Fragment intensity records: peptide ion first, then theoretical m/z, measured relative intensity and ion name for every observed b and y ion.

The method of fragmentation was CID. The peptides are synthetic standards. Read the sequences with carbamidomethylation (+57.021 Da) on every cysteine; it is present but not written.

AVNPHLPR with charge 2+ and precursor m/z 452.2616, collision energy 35
171.113 14 b2
175.119 3 y1
260.137 1 b5(2+)
261.661 69 y4(2+)
272.172 27 y2
285.156 20 b3
310.187 31 y5(2+)
365.206 1 b7(2+)
367.209 87 y6(2+)
382.208 1 b4
385.256 16 y3
416.743 10 y7(2+)
519.267 8 b5
522.315 8 y4
619.367 100 y5
632.352 18 b6
729.404 1 b7
733.410 33 y6

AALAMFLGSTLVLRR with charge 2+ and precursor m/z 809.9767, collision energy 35
256.166 12 b3
327.203 21 b4
331.220 5 y2
444.304 14 y3
451.283 15 y8(2+)
458.243 24 b5
543.373 11 y4
581.359 29 y10(2+)
605.312 40 b6
646.879 46 y11(2+)
656.457 18 y5
682.398 42 y12(2+)
718.396 44 b7
722.921 15 b14(2+)
738.940 59 y13(2+)
757.504 35 y6
774.458 46 y14(2+)
775.417 70 b8
844.536 86 y7
862.449 8 b9
901.558 52 y8
963.497 59 b10
1014.642 28 y9
1076.581 8 b11
1161.710 20 y10
1175.649 9 b12
1288.733 9 b13
1292.751 15 y11
1363.788 5 y12
1444.834 100 b14
1476.872 1 y13

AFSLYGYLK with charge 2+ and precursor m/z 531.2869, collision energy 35
219.113 22 b2
260.197 2 y2
306.145 8 b3
419.229 5 b4
422.234 3 y7(2+)
423.260 3 y3
480.282 15 y4
495.768 2 y8(2+)
582.292 6 b5
639.314 2 b6
643.345 33 y5
756.429 12 y6
802.377 2 b7
843.461 100 y7
915.461 5 b8
990.529 1 y8

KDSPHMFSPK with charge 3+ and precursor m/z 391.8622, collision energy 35
147.113 6 y1
166.084 1 b3(2+)
166.102 1 y3(2+)
244.129 8 b2
244.166 8 y2
283.140 20 b5(2+)
305.157 12 y5(2+)
331.161 9 b3
331.198 9 y3
348.660 6 b6(2+)
373.686 25 y6(2+)
422.195 21 b7(2+)
422.213 21 y7(2+)
428.214 4 b4
465.711 23 b8(2+)
465.729 23 y8(2+)
478.266 29 y4
514.237 19 b9(2+)
523.242 100 y9(2+)
565.273 7 b5
609.307 50 y5
696.313 1 b6
746.365 1 y6
843.382 2 b7
843.418 2 y7
930.414 1 b8
930.450 1 y8

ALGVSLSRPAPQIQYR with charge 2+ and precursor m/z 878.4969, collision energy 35
338.182 2 y2
341.218 1 b4
392.737 1 b8(2+)
428.250 2 b5
441.264 1 b9(2+)
466.241 4 y3
486.767 1 y8(2+)
525.309 1 b11(2+)
541.334 2 b6
564.817 2 y9(2+)
579.325 4 y4
589.338 3 b12(2+)
608.333 3 y10(2+)
628.366 1 b7
645.880 2 b13(2+)
664.875 3 y11(2+)
707.383 2 y5
708.391 4 y12(2+)
757.926 4 y13(2+)
784.468 35 b8
786.436 9 y14(2+)
791.441 3 b15(2+)
804.436 20 y6
842.978 6 y15(2+)
875.473 1 y7
881.520 1 b9
952.557 19 b10
972.526 100 y8
1049.610 1 b11
1128.627 1 y9
1177.669 9 b12
1215.659 1 y10
1290.753 13 b13
1328.743 1 y11
1415.775 1 y12
1418.811 8 b14
1514.844 1 y13
1571.865 1 y14
1581.875 12 b15